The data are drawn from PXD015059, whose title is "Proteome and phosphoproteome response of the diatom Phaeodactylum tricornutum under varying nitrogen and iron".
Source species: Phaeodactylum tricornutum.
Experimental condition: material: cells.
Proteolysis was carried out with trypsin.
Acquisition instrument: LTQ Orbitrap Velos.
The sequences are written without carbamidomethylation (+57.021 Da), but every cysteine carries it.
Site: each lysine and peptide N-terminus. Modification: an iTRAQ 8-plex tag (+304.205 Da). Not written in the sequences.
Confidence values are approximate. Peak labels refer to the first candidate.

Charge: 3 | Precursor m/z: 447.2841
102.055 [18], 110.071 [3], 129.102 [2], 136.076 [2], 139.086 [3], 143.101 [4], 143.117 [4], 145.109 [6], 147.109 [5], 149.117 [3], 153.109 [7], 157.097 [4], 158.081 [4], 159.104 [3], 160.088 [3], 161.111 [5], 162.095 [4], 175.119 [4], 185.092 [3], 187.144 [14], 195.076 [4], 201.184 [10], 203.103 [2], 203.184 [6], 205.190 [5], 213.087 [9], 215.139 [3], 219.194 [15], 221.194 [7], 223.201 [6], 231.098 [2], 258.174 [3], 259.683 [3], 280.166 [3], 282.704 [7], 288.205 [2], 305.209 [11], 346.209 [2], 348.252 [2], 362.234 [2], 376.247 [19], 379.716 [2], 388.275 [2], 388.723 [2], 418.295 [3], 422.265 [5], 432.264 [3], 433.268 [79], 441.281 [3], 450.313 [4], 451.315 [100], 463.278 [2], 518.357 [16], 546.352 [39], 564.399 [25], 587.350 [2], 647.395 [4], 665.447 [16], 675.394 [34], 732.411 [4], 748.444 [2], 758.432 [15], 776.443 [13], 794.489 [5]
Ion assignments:
451.315 → y1
564.399 → y2
282.704 → y2++
665.447 → y3
794.489 → y4
376.247 → b1
433.268 → b2
546.352 → b3
675.394 → b4
776.443 → b5
758.432 → b5-H2O
348.252 → a1
518.357 → a3
647.395 → a4
748.444 → a5
441.281 → p-H2O+++
187.144 → int(TL-CO)
203.103 → int(ET-CO)
213.087 → int(ET-H2O)
215.139 → int(TL)
231.098 → int(ET)
102.055 → immonium E
305.209 → cleaved tag
ID: AGIETLK - 99%
Modified residues: only the fixed ones
Molecular formula: C46[13C]14H106N14[15N]2O17
Mass error: -2.1 ppm
Intensity explained: 73%
Backbone bonds with an ion: 6 of 6
Protein: glutamate-1-semialdehyde 2,1-aminomutase (PTTT1_LOCUS9835, A0A8J9S1V9)
Protein positions: 294-300
Protein's organism: Phaeodactylum tricornutum
Neutral mass: 1338.830 Da
Order taken from the database: none